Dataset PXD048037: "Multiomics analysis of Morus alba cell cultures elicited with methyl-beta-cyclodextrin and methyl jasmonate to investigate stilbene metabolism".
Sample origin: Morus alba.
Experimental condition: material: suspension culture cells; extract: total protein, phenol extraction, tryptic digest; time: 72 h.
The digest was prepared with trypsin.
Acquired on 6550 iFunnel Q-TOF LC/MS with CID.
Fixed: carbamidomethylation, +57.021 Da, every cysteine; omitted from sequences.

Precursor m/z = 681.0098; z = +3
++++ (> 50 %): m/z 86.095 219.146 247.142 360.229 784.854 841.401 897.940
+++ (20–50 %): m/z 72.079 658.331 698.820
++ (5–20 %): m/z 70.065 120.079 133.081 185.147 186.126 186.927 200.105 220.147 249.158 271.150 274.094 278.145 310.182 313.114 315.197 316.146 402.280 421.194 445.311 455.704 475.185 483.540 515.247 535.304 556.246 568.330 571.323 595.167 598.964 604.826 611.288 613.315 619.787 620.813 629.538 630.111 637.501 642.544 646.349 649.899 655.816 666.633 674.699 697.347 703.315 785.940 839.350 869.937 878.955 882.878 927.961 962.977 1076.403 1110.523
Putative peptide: VFLLGDSAGASIAHHMVCR [90%]
Chemical formula: C88H141N27O25S2
Bond coverage: 7 of 18
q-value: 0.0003
Protein: Putative carboxylesterase 2 (L484_003376, W9QXL6)
Residues: 158-176
Residues whose order the peaks leave open: V1-F2, G5-D6, S7-A8, G9-A10, S11-I12, A13-R19
Assignments:
y7²⁺ 455.70
y9 +SI 1110.52
y11²⁺ +GA 619.79
y13²⁺ +SA 698.82
y15²⁺ +GD 784.85
y16²⁺ +L 841.40
y17²⁺ +L 897.94
b2 +VF 247.14
b3 +L 360.23
y11-NH3²⁺ 611.29
y18-NH3²⁺ 962.98
a2 219.15
Imm-V 72.08
Imm-L/I 86.10
Imm-F 120.08